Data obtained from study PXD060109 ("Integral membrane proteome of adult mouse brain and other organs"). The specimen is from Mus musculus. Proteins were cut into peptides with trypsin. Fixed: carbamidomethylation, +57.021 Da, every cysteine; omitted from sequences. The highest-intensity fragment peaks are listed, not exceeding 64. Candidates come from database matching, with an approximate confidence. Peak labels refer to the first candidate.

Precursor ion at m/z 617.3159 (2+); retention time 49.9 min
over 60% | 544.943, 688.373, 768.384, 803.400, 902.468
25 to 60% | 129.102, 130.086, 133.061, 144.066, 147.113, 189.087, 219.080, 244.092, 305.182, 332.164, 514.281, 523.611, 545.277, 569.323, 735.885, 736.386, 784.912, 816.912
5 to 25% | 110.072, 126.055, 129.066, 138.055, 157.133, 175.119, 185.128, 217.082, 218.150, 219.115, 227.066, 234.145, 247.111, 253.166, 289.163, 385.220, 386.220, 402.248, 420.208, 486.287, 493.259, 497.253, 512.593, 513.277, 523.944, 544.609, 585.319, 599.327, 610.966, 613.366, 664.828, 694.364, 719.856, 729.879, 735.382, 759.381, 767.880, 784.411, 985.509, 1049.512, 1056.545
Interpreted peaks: 175.119 y1+ +R, 289.163 y2+ +N, 402.248 y3+ +I, 688.373 y6+ +GTQ, 803.400 y7+ +D, 902.468 y8+ +V, 1049.512 y9+ +M[Oxidation], 185.128 b2+ +IA, 332.164 b3+ +M[Oxidation], 385.220 y3-NH3+, 513.277 y4-NH3+, 985.509 y9-CH4SO+, 1056.545 y10-CH4SO+, 768.384 b8-CH4SO+, 157.133 a2+, 585.319 precursor-CH4SO++
Likeliest peptide: IAM[Oxidation]VDGTQINR
Probability correct: 99%
PTMs: oxidation on M3; Molecular formula: C50H88N16O18S; Monoisotopic mass: 1232.6183 Da; Bonds covered: 7 of 10; Protein: Voltage-dependent L-type calcium channel subunit alpha-1S (Cacna1s, Q02789); Position in protein: 1292-1302; Organism: Mus musculus; Stretches of unproven order: I1-A2, G6-Q8